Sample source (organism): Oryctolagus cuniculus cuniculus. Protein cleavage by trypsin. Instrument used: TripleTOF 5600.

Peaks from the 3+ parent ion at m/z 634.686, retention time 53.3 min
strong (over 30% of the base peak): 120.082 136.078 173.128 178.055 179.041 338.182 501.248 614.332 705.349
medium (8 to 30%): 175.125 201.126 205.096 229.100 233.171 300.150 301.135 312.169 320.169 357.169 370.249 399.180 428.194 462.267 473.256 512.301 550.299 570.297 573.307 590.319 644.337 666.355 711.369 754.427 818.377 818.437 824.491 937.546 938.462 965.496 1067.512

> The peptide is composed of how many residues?
Residues: 16.

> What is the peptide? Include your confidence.
  TVHYLPILFIDQLSSR: 0.99

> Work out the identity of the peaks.
y6 (705.349), b4 (501.248), b3 (338.182), b5 (614.332), a2 (173.128), Imm-F (120.082), Imm-Y (136.078), y5-NH3 (573.307), y5 (590.319), y7 (818.437), y8 (965.496), b2 (201.126), b8 (937.546), b3-H2O (320.169), b6 (711.369), y4 (462.267)